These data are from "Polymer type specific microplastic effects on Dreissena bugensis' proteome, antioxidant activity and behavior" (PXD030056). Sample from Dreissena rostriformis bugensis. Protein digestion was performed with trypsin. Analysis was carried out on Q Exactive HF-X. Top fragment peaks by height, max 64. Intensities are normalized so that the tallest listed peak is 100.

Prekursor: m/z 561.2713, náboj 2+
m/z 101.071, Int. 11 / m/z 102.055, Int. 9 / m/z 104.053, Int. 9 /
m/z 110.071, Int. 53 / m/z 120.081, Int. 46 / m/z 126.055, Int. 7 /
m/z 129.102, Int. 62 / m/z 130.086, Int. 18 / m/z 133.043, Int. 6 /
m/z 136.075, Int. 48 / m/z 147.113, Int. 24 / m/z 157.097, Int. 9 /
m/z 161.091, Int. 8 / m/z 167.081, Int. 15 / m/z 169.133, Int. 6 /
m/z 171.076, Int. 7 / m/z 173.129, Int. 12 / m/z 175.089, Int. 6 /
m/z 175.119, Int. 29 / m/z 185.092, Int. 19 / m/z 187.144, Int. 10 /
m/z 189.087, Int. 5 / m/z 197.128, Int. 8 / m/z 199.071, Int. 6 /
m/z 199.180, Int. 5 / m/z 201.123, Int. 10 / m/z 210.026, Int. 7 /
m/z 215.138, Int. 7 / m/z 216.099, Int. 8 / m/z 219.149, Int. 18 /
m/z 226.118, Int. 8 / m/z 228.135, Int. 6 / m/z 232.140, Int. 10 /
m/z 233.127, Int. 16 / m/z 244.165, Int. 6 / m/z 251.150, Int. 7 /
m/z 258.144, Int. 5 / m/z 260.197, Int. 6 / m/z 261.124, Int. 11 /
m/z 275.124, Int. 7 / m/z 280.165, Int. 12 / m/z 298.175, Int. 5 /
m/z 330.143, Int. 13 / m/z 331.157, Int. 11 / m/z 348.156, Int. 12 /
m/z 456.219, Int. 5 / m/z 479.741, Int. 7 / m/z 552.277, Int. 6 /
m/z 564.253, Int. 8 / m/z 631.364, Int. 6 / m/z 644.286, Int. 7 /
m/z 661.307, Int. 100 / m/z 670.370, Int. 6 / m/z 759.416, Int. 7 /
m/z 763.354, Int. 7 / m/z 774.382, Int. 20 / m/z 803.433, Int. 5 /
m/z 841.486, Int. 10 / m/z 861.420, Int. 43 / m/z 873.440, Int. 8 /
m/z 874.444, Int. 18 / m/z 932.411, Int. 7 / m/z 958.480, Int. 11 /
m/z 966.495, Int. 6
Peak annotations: 101.071 [imm. Q], 133.043 [imm. C(cam)], 136.075 [imm. Y], 175.119 [y1], 233.127 [a2], 261.124 [b2], 280.165 [internal-PSL-H2O], 298.175 [internal-PSL], 330.143 [b3-H2O], 331.157 [y5^2+], 348.156 [b3], 479.741 [y8^2+], 564.253 [y4], 644.286 [y5-NH3], 661.307 [y5], 774.382 [y6], 861.420 [y7], 958.480 [y8]
Leading candidate: YPSLPTQC[Carbamidomethyl]R
ID confidence: 99%
Modifications: carbamidomethylation on C8 | Chemical formula: C48H76N14O15S | Theoretical neutral mass: 1120.5335 Da | Precursor error: -4.9 ppm | Intensity explained: 41% | Source protein: Uncharacterized protein (DPMN_171461, A0A9D4IFL1) | Residues the ladder does not order: T6-C8